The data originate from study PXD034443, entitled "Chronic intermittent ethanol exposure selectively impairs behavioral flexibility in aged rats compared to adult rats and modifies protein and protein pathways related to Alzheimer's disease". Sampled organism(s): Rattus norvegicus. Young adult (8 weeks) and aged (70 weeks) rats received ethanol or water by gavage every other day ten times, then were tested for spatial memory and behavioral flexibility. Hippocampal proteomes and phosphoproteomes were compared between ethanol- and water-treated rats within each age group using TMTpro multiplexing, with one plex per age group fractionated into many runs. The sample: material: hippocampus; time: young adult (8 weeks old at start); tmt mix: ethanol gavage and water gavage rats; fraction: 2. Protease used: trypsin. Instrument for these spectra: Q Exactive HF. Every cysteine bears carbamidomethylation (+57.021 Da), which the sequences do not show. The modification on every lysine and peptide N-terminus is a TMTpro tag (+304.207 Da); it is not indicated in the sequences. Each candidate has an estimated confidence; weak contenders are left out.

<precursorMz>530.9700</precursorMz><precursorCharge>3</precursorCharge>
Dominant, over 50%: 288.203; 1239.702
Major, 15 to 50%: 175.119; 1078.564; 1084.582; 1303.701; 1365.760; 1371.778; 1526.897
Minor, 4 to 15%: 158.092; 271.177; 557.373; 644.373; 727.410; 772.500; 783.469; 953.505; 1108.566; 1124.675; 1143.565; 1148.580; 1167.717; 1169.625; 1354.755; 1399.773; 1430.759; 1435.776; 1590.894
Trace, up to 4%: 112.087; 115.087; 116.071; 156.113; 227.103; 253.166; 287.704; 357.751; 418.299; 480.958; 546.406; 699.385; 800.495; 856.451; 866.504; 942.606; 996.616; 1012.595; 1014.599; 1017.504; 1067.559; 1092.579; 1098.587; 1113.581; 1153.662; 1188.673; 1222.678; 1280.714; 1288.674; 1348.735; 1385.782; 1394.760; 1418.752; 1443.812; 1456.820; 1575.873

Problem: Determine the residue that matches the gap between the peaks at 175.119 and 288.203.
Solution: The gap comes to 113.084. The residue that fits is leucine or isoleucine (L/I), residue mass 113.084.

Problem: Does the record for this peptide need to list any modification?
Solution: Yes. Present: oxidation on M5.

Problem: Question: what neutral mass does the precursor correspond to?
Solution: A neutral mass of 1589.888 Da follows from (m/z − 1.00728) × 3.

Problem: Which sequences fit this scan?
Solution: LRPEM(ox)LQDLR
ID confidence: secure, 99%

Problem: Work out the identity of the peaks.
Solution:
y2 288.203
b8-CH4SO 1239.702
b8 1303.701
y1 175.119
y8-CH4SO 953.505
prec 1590.894
b2-NH3 557.373
y6-CH4SO 727.410
y2-NH3 271.177
a4 772.500
y5 644.373
b7-CH4SO 1124.675
b4-NH3 783.469
y1-NH3 158.092
b4 800.495
b1 418.299
immonium R-NH3 112.087
b2 2+ 287.704
b6-CH4SO 996.616
a2 546.406
y8 1017.504
b7 1188.673
y7-CH4SO 856.451

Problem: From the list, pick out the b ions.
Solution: b1, b2, b4, b7 and b8.

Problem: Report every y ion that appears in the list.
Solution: y1, y2, y5 and y8.

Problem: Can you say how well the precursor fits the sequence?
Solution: m/z calculated: 530.9701. Resulting error: -0.1 ppm.

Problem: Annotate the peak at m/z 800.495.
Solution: The peak at m/z 800.495 is b4: the first 4 residues (LRPE), charge 1+.